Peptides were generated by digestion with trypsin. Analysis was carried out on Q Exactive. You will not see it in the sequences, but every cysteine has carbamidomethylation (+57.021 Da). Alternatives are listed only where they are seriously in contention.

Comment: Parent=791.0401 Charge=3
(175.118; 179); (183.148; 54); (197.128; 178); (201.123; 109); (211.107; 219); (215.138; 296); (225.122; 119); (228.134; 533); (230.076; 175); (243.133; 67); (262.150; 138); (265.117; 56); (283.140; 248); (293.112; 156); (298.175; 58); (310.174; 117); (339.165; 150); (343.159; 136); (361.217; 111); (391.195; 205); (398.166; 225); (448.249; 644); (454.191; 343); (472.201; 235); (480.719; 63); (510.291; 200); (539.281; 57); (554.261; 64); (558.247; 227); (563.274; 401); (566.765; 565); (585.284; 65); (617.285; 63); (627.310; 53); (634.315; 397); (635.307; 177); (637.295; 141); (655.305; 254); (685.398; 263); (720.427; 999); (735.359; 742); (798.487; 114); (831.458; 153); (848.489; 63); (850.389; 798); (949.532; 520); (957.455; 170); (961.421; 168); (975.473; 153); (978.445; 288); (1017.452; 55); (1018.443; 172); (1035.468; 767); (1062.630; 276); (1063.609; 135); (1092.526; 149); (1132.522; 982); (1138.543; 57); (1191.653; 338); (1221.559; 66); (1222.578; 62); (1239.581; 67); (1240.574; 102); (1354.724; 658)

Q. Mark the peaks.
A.
y1	175.118
a2	215.138
b2-H2O	225.122
int LN	228.134
int ND	230.076
b2	243.133
y2	262.150
int YT	265.117
int PGQ	283.140
b3-H2O	339.165
int LND	343.159
y3	361.217
int KFD	391.195
int PGQD	398.166
y4	448.249
b4-H2O	454.191
b4	472.201
y9-H2O(2+)	480.719
int KFDY	554.261
y11-NH3(2+)	558.247
y5	563.274
y11(2+)	566.765
b5	585.284
y12(2+)	617.285
y6	634.315
y7	735.359
y8	850.389
b8-H2O	957.455
y9-NH3	961.421
b8	975.473
y9	978.445
y10-H2O	1017.452
y10-NH3	1018.443
y10	1035.468
y11	1132.522
b9	1138.543
b10-H2O	1221.559
b10	1239.581

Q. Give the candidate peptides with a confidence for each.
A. {"ELNDIKFDYTPGQDTADSVSR": "confident"}

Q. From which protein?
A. non-specific serine/threonine protein kinase (MEDL_63647, A0A8S3V6C4), residues 360 to 380.